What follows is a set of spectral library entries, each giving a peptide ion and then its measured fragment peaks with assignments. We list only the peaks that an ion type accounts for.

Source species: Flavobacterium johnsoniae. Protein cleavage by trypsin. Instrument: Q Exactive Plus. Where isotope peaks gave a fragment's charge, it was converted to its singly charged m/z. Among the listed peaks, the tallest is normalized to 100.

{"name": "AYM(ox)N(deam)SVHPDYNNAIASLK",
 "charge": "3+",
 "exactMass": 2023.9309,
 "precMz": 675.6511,
 "ions": [[147.113,15,"y1"],[207.113,71,"a2"],[235.107,16,"b2"],[347.229,10,"y3"],[418.266,18,"y4"],[439.193,7,"internal-N(deam)SVH"],[531.351,7,"y5"],[813.897,6,"y15-NH3++"],[1205.611,100,"y11"],[1342.671,19,"y12"],[1528.768,20,"y14"],[1643.803,58,"y15"],[1726.838,41,"y16-CH4SO"],[1790.841,53,"y16"],[1953.894,13,"y17"]]}
Confidence: 95%

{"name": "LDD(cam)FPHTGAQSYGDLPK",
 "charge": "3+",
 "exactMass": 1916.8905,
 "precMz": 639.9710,
 "ions": [[136.075,76,"imm Y"],[147.113,41,"y1"],[201.123,41,"a2"],[226.154,16,"y2-H2O"],[229.118,37,"b2"],[235.119,21,"internal-PH"],[244.165,100,"y2"],[288.082,21,"internal-DD(cam)"],[401.166,21,"b3"],[637.313,20,"y12++"],[685.842,33,"y13++"],[902.905,34,"y16++"],[903.399,51,"y16++ isotope"],[1035.512,24,"y10"],[1136.548,23,"y11"],[1561.659,12,"b14"],[1689.785,38,"y15"]]}
Confidence: 85%

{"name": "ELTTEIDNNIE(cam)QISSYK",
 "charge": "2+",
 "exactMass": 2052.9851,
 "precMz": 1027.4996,
 "ions": [[147.112,9,"y1"],[215.139,26,"a2"],[225.123,8,"b2-H2O"],[231.098,9,"internal-TE"],[243.134,23,"b2"],[310.175,11,"y2"],[314.133,8,"internal-TTE-H2O"],[326.170,13,"b3-H2O"],[332.145,9,"internal-TTE"],[344.181,8,"b3"],[397.209,18,"y3"],[427.219,23,"b4-H2O"],[445.228,7,"b4"],[484.240,49,"y4"],[556.262,25,"b5-H2O"],[574.269,14,"b5"],[597.325,22,"y5"],[669.341,8,"b6-H2O"],[725.387,27,"y6"],[911.442,60,"y7"],[1024.528,19,"y8"],[1138.580,10,"y9"],[1252.621,33,"y10"],[1350.625,12,"y11-NH3"],[1367.639,100,"y11"],[1480.728,73,"y12"],[1609.767,30,"y13"],[1710.833,10,"y14"]]}
Confidence: 90%